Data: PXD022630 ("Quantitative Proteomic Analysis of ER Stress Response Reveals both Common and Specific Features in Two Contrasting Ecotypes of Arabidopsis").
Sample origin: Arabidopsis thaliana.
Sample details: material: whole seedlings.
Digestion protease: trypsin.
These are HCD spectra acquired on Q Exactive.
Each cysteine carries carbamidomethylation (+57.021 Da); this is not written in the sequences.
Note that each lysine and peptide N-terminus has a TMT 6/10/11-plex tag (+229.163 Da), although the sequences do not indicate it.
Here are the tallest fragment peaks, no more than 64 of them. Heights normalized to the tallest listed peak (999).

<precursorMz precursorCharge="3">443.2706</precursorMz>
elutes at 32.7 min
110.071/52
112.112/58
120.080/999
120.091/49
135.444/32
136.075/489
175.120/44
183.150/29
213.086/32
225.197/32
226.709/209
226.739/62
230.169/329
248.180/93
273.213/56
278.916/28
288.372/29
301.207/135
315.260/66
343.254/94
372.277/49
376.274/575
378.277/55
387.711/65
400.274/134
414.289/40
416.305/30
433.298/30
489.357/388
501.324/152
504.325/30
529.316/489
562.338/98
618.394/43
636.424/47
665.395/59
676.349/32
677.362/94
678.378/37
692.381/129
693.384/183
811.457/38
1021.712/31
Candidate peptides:
1) AVEYFLK (0.99)
Explained intensity: 69% | Bond coverage: 6 of 6 | Order not fixed by the main ion series: none
Explained peaks:
120.080  Imm-F
136.075  Imm-Y
230.169  tag ion
273.213  a1
301.207  b1
372.277  a2
376.274  y1
400.274  b2
489.357  y2
501.324  a3
529.316  b3
636.424  y3
692.381  b4